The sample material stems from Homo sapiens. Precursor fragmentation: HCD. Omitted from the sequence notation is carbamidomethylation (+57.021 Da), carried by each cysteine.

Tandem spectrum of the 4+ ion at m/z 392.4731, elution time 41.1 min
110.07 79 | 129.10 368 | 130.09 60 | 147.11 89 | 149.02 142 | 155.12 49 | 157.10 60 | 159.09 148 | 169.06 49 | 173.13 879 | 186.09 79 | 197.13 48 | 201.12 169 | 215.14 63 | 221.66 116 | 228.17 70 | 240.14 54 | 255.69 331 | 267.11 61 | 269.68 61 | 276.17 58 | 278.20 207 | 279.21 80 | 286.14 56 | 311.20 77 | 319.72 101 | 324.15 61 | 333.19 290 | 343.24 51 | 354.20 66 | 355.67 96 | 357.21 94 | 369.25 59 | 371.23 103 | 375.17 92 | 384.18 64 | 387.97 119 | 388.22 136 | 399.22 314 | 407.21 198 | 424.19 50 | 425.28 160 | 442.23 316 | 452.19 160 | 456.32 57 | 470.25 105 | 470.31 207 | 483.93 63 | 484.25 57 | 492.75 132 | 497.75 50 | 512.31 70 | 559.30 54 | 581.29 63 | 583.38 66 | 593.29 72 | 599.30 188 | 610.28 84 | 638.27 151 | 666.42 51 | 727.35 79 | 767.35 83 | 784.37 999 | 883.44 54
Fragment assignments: 147.11 (y1), 333.19 (y2), 470.25 (y3), 599.30 (y4), 727.35 (y5), 784.37 (y6), 883.44 (y7), 442.23 (y7++), 492.75 (y8++), 228.17 (b2), 357.21 (b3), 583.38 (b5), 129.10 (y1-H2O), 130.09 (y1-NH3), 581.29 (y4-H2O), 355.67 (y5-NH3++), 767.35 (y6-NH3), 384.18 (y6-NH3++), 666.42 (b6-H2O), 387.97 (precursor-H2O++++), 388.22 (precursor-NH3++++), 371.23 (KEL internal), 452.19 (GQEH internal), 110.07 (imm H), 159.09 (imm W)
Rank 1: VKELLTVGQEHWK (prob. 99%)
Mass error: +4.3 ppm
Explained intensity: 46%
Cleavages seen: 10 of 12
Species: Homo sapiens
Neutral mass: 1565.863 Da